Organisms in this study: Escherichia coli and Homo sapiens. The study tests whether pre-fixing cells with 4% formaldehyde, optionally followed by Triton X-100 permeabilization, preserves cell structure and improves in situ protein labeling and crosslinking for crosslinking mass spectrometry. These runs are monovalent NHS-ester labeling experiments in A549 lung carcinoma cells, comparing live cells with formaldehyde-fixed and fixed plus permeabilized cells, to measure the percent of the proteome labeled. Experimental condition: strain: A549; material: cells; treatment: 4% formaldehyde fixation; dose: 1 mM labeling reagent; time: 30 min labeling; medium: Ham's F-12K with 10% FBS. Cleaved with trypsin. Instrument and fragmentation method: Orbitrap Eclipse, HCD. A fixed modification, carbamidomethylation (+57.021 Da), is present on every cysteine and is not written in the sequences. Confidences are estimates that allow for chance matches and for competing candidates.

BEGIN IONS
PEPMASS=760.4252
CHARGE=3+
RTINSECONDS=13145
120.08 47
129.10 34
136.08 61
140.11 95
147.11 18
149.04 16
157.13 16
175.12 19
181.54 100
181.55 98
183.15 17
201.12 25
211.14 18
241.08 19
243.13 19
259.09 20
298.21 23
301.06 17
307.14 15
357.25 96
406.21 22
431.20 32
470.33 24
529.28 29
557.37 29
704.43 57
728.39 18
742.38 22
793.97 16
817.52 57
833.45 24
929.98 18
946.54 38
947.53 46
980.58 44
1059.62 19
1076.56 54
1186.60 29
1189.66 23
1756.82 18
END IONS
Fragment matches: 147.11 = y1, 357.25 = y3, 470.33 = y4, 557.37 = y5, 704.43 = y6, 817.52 = y7, 980.58 = y8, 431.20 = b3, 728.39 = b5, 529.28 = b8 2+, 1186.60 = b9, 129.10 = y1-H2O, 120.08 = immonium F, 136.08 = immonium Y
Possible identities:
1. DMK[+56.0262]IK[+56.0262]SLEEIYLFSLPIK - 90%
Molecular formula: C108H175N21O30S
Precursor error: +0.1 ppm
Bond coverage: 11 of 17
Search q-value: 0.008
Taxon: Homo sapiens
Order not shown by the fragments: D1-K3, I4-K5, S6-E8, P16-I17